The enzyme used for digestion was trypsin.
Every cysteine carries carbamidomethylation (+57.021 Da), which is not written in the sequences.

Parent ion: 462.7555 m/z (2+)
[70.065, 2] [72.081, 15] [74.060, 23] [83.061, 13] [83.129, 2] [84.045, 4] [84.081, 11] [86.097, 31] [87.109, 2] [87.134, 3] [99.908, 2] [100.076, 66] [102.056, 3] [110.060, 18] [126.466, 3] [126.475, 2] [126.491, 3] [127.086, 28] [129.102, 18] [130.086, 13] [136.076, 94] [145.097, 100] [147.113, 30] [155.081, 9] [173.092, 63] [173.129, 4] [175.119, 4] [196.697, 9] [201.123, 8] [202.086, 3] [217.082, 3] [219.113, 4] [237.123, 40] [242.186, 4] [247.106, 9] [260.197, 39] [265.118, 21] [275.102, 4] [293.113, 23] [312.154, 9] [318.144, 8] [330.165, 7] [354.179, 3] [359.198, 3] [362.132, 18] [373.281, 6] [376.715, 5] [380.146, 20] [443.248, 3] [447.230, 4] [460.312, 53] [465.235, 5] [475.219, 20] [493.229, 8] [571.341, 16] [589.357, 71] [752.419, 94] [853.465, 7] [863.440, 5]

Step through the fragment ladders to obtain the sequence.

For precursor m/z 462.7555 and charge 2+: neutral mass 923.496 Da.

Take water plus a proton (19.018) as the start and read the y series from the C-terminus:
y1 147.113: +128.095 = K
y2 260.197: +113.084 = L/I
y3 373.281: +113.084 = L/I
y4 460.312: +87.031 = S
y5 589.357: +129.045 = E
y6 752.419: +163.062 = Y
y7 853.465: +101.046 = T
From the end of the y ladder to the whole peptide (MH+): 71.04 = A

The sequence assigned to this spectrum is ATYESILK, and its computed mass is 923.496 Da. Caveat: nothing in these steps tells L from I.

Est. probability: 0.99
Fragment assignments:
imm(T)	74.060
imm(E-H2O)	84.045
imm(K-NH3)	84.081
imm(L/I)	86.097
imm(E)	102.056
y1-H2O	129.102
y1-NH3	130.086
imm(Y)	136.076
a2	145.097
y1	147.113
b2-H2O	155.081
b2	173.092
SI-CO internal	173.129
SI internal	201.123
ES internal	217.082
TY-CO internal	237.123
y2-H2O	242.186
TY-H2O internal	247.106
y2	260.197
TY internal	265.118
YE-H2O internal	275.102
YE internal	293.113
ESI-H2O internal	312.154
b3-H2O	318.144
ESI internal	330.165
YES-H2O internal	362.132
y3	373.281
y6++	376.715
YES internal	380.146
ESIL internal	443.248
y4	460.312
YESI internal	493.229
y5-H2O	571.341
y5	589.357
y6	752.419
y7	853.465